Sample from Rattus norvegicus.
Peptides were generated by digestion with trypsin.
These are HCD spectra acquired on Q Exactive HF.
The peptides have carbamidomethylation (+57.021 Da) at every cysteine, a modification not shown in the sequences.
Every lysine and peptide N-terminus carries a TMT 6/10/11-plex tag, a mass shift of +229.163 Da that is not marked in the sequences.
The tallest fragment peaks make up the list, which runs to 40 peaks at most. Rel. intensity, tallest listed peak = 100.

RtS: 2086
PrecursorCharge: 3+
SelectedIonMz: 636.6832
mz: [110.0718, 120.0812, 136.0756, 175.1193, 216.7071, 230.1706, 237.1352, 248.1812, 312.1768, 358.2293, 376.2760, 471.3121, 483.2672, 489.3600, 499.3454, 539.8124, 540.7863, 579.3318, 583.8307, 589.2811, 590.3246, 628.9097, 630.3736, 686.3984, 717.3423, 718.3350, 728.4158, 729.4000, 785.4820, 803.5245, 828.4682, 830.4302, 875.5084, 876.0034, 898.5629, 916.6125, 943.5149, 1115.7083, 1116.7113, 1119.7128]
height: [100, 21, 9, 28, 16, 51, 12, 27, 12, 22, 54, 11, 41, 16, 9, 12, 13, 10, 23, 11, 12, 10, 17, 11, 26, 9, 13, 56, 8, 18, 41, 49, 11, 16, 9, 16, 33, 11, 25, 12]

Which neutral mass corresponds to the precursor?
Take the m/z, subtract 1.00728, multiply what remains by 3, and you get 1907.028 Da.

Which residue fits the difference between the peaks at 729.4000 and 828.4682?
The gap equals 99.0682 and corresponds to valine (V), which has a residue mass of 99.0684.

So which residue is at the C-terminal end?
That is arginine (R).

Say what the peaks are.
| m/z | ion |
|---|---|
| 110.0718 | H immonium |
| 136.0756 | Y immonium |
| 175.1193 | y1 |
| 230.1706 | intact tag |
| 237.1352 | int. VH |
| 312.1768 | y2 |
| 483.2672 | b7++ |
| 499.3454 | b3 |
| 539.8124 | b8++ |
| 540.7863 | y8++ |
| 589.2811 | y4 |
| 590.3246 | y9++ |
| 717.3423 | y5 |
| 729.4000 | b5 |
| 828.4682 | b6 |
| 830.4302 | y6 |
| 943.5149 | y7 |

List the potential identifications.
1. VAVN[Deamidated]DVHLLQYNHR [0.95]

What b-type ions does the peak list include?
b3, b5, b6, b7 and b8.